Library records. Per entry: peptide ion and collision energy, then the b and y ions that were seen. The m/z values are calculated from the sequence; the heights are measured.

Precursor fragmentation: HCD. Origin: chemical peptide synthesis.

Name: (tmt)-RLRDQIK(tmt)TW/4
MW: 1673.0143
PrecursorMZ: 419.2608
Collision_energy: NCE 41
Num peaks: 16
193.6393 9 b1++
205.0972 42 y1
219.1570 11 b3+++
257.4993 100 b4+++
300.1855 21 b5+++
306.1448 16 y2
328.2319 16 b3++
385.7454 68 b4++
449.7747 29 b5++
456.9662 4 b7+++
499.3554 9 b2
506.3167 20 b6++
655.4565 4 b3
663.4027 16 y3
770.4835 4 b4
1011.6261 12 b6

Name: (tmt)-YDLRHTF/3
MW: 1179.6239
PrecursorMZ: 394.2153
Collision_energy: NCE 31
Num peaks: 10
166.0863 22 y1
267.1339 11 y2
337.1927 29 y5++
389.2265 37 b4++
393.2336 10 b1
457.7559 22 b5++
508.2605 100 b2
560.2939 3 y4
621.3445 4 b3
777.4457 5 b4

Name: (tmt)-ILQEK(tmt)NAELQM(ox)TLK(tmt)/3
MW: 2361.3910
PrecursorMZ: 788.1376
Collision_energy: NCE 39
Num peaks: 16
343.2543 63 b1
376.2757 77 y1
456.3383 28 b2
489.3598 54 y2
535.8524 14 b5++
584.3969 18 b3
590.4075 30 y3
592.8738 30 b6++
628.3923 25 b7++
692.9136 100 b8++
713.4395 16 b4
737.4429 5 y4
749.4557 35 b9++
813.4850 28 b10++
978.5855 14 y6
1384.8201 3 b8